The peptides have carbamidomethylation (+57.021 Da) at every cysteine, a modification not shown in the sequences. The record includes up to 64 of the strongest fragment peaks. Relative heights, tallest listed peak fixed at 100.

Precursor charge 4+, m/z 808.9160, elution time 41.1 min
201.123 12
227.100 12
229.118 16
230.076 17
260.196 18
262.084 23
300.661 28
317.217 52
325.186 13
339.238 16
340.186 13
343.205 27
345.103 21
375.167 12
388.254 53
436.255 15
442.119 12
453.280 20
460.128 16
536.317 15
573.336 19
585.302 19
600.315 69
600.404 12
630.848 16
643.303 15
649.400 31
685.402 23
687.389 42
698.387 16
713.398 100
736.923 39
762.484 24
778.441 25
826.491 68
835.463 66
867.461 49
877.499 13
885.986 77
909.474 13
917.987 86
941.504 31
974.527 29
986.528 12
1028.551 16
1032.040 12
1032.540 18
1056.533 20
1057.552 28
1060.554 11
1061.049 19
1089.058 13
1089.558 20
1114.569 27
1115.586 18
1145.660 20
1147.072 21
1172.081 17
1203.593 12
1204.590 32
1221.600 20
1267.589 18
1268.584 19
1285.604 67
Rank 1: KPLNM(ox)ILDDGGDLTNM(ox)VIDRYPELVAGIK (0.99)
Elemental formula: C141H234N36O46S2 | Mass error: -5.3 ppm | Explained intensity: 81% | Precursor neutral mass: 3231.635 Da | Order not fixed by the main ion series: K1-L3, L7-D8, N15-M16, R20-E23, L24-V25, I28-K29
Peaks accounted for:
| m/z | ion |
|---|---|
| 201.12 | int LD-CO |
| 227.10 | int PE |
| 229.12 | int LD |
| 230.08 | int DGG |
| 260.20 | y2 |
| 262.08 | int NM(ox) |
| 300.66 | b5^2 |
| 317.22 | y3 |
| 325.19 | int PLN |
| 339.24 | b3 |
| 340.19 | int PEL |
| 345.10 | int DDGG |
| 375.17 | int LNM(ox) |
| 388.25 | y4 |
| 436.26 | b4-NH3 |
| 453.28 | b4 |
| 536.32 | b5-CH4SO |
| 573.34 | y10^2 |
| 585.30 | int PLNM(ox)I |
| 600.32 | b5 |
| 600.40 | y6 |
| 630.85 | y11^2 |
| 643.30 | b12^2 |
| 649.40 | b6-CH4SO |
| 685.40 | a6 |
| 687.39 | y12^2 |
| 698.39 | int PLNM(ox)IL |
| 713.40 | b6 |
| 736.92 | y13^2 |
| 762.48 | b7-CH4SO |
| 835.46 | y15-CH4SO^2 |
| 867.46 | y15^2 |
| 885.99 | y16-CH4SO^2 |
| 909.47 | y16-NH3^2 |
| 917.99 | y16^2 |
| 941.50 | b8 |
| 974.53 | y17^2 |
| 1028.55 | y19-CH4SO^2 |
| 1032.04 | y18^2 |
| 1032.54 | y18^2+i |
| 1056.53 | b9 |
| 1060.55 | y19^2 |
| 1061.05 | y19^2+i |
| 1089.06 | y20^2 |
| 1089.56 | y20^2+i |
| 1145.66 | y10 |
| 1221.60 | b12-CH4SO |
| 1267.59 | b12-H2O |
| 1268.58 | b12-NH3 |
| 1285.60 | b12 |

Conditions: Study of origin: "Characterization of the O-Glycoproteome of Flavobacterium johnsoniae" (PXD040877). Sample origin: Flavobacterium johnsoniae UW101. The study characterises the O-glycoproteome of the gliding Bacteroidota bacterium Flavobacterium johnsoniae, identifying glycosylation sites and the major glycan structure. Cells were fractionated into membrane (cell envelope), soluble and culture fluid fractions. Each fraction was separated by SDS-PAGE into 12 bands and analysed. Experimental condition: strain: UW101; material: soluble fraction; extract: SDS-PAGE gel bands, trypsin digest. Cleaved with trypsin. Analysis was carried out on Orbitrap Fusion Lumos.